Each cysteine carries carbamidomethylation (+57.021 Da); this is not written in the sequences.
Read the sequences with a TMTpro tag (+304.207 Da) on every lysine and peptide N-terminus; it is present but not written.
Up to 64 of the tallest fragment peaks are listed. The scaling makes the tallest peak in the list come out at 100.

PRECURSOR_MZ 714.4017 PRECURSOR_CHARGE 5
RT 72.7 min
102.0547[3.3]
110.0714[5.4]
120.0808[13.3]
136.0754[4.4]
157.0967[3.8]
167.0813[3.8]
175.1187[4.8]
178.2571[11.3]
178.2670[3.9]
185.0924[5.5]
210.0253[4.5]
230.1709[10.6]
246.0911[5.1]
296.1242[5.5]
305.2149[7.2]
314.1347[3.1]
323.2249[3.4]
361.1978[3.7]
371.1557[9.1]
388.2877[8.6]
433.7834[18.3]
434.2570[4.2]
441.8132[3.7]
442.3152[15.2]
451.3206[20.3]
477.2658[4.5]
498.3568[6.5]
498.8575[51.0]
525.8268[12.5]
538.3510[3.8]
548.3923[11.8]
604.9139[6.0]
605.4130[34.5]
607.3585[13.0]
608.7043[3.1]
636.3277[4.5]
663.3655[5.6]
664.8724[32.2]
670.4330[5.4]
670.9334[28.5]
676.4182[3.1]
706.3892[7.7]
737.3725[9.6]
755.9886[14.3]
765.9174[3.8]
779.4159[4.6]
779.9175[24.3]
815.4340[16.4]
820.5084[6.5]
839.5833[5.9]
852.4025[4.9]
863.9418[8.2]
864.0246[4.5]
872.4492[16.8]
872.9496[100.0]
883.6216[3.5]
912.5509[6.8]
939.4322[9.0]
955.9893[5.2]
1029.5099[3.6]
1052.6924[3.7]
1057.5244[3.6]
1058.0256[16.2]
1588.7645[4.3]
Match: EKPSYDTEADPSEGLMNVLKK - 0.99
Formula: C133[13C]28H263N29[15N]8O49S; Calculated monoisotopic mass: 3566.9648 Da; Mass error: +2.0 ppm; Cleavages seen: 18 of 20; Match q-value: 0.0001; Protein: Calcyclin-binding protein (Cacybp, Q9CXW3); Position in protein: 178-198; Taxon: Mus musculus; Order not shown by the fragments: P3-S4, T7-E8
Assignments: y1 = 451.32 | y2 = 883.62 | y2^2 = 442.32 | y3^2 = 498.86 | y4^2 = 548.39 | y5^2 = 605.41 | y6^2 = 670.93 | y8^2 = 755.99 | y9^2 = 820.51 | y10^2 = 864.02 | y11^2 = 912.55 | y11^3 = 608.70 | b1 = 434.26 | b2^2 = 433.78 | b4^2 = 525.83 | b5^2 = 607.36 | b6^2 = 664.87 | b8^2 = 779.92 | b9^2 = 815.43 | b10^2 = 872.95 | b13^2 = 1029.51 | b14^2 = 1058.03 | b7-18^2 = 706.39 | b10-18^2 = 863.94 | b12-18^2 = 955.99 | PS-28 internal = 157.10 | PS-18 internal = 167.08 | PS internal = 185.09 | MN internal = 246.09 | PSE-18 internal = 296.12 | PSE internal = 314.13 | ADPS internal = 371.16 | imm. E = 102.05 | imm. Y = 136.08 | cleaved tag = 305.21

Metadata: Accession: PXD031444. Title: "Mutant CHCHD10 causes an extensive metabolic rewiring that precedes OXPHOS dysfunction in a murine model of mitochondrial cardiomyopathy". The sample was obtained from Mus musculus. The sample: material: heart. Proteins were cut into peptides with trypsin. Fragmentation by HCD; spectra measured on Orbitrap Fusion Lumos.